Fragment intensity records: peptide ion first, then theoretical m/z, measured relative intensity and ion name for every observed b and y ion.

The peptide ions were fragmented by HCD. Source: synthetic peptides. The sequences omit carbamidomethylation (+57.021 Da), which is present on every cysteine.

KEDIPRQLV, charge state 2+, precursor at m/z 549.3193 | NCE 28
118.086/30 "y1";
231.170/30 "y2";
258.145/90 "b2";
373.172/250 "b3";
434.238/80 "b7++";
486.256/190 "b4";
490.780/250 "b8++";
515.330/40 "y4";
612.383/990 "y5";
725.467/500 "y6";
739.410/40 "b6";
840.494/850 "y7";
867.468/30 "b7";
969.536/1000 "y8";
980.552/60 "b8"

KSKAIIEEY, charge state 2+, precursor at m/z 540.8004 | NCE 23
182.081/680 "y1";
216.134/50 "b2";
311.124/270 "y2";
321.221/20 "b6++";
344.229/60 "b3";
385.742/90 "b7++";
415.266/50 "b4";
440.166/160 "y3";
450.263/1000 "b8++";
528.350/390 "b5";
553.250/170 "y4";
641.434/500 "b6";
666.334/30 "y5";
737.372/20 "y6";
770.477/670 "b7";
865.467/60 "y7";
899.520/630 "b8";
952.499/300 "y8"

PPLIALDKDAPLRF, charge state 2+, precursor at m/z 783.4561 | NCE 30
166.086/40 "y1";
195.113/70 "b2";
308.197/340 "b3";
322.187/30 "y2";
421.281/360 "b4";
492.318/220 "b5";
532.324/150 "y4";
537.801/10 "y9++";
573.319/50 "y10++";
603.361/870 "y5";
605.402/110 "b6";
629.861/120 "y11++";
686.403/130 "y12++";
700.917/130 "b13++";
718.388/130 "y6";
720.429/240 "b7";
734.930/1000 "y13++";
846.483/320 "y7";
848.524/60 "b8";
961.510/250 "y8";
963.551/360 "b9";
1034.588/50 "b10";
1074.594/240 "y9";
1145.631/460 "y10";
1258.715/200 "y11";
1371.799/120 "y12";
1468.852/110 "y13"

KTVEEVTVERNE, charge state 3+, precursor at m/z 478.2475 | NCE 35
148.060/140 "y1";
230.150/50 "b2";
262.103/30 "y2";
323.661/50 "y5++";
329.218/60 "b3";
374.185/20 "y6++";
394.213/50 "b7++";
418.204/270 "y3";
458.261/130 "b4";
488.241/10 "y8++";
547.247/1000 "y4";
587.304/520 "b5";
646.315/710 "y5";
686.372/220 "b6";
747.363/590 "y6";
787.420/60 "b7";
846.432/30 "y7"

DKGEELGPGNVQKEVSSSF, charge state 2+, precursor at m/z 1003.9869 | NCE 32
166.086/170 "y1";
244.129/310 "b2";
253.118/570 "y2";
301.151/170 "b3";
340.150/100 "y3";
427.182/130 "y4";
430.193/410 "b4";
526.251/80 "y5";
548.767/60 "b11++";
559.236/520 "b5";
639.820/50 "y12++";
655.293/130 "y6";
668.331/80 "y13++";
672.320/1000 "b6";
676.844/70 "b13++";
729.341/630 "b7";
741.365/860 "b14++";
783.388/550 "y7";
790.899/550 "b15++";
826.394/80 "b8";
834.415/280 "b16++";
877.931/130 "b17++";
882.426/60 "y17++";
883.416/70 "b9";
911.447/230 "y8";
921.447/250 "b18++";
946.473/250 "y18++";
997.458/280 "b10";
1010.515/90 "y9";
1096.527/400 "b11";
1124.558/70 "y10";
1181.580/100 "y11";
1224.585/340 "b12";
1278.632/350 "y12";
1335.654/470 "y13";
1352.680/70 "b13";
1448.738/110 "y14";
1481.723/80 "b14"

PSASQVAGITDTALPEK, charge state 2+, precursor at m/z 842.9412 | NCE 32
147.113/150 "y1";
185.092/130 "b2";
256.129/180 "b3";
276.155/80 "y2";
343.161/160 "b4";
373.208/1000 "y3";
471.220/240 "b5";
486.292/160 "y4";
557.329/60 "y5";
570.288/190 "b6";
641.325/100 "b7";
658.377/140 "y6";
698.347/50 "b8";
773.404/70 "y7";
811.431/80 "b9";
874.452/200 "y8";
987.536/60 "y9";
1027.505/40 "b11";
1044.557/310 "y10";
1115.594/420 "y11";
1199.590/30 "b13";
1214.663/190 "y12";
1312.674/50 "b14";
1342.721/40 "y13";
1429.753/80 "y14";
1500.790/30 "y15"

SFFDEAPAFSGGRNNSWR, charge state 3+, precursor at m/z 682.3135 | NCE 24
175.119/20 "y1";
235.108/290 "b2";
382.176/50 "b3";
473.734/10 "y8++";
497.203/40 "b4";
517.250/20 "y9++";
590.784/10 "y10++";
626.302/170 "y11++";
674.829/810 "y12++";
697.283/20 "b6";
710.347/390 "y13++";
774.869/320 "y14++";
832.382/620 "y15++";
905.916/1000 "y16++"

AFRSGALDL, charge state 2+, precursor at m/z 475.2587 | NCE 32
132.102/540 "y1";
219.113/20 "b2";
247.129/410 "y2";
295.656/20 "b6++";
375.214/80 "b3";
409.711/30 "b8++";
462.246/30 "b4";
519.267/90 "b5";
590.305/740 "b6";
703.389/570 "b7";
731.405/70 "y7";
818.416/1000 "b8";
878.473/20 "y8"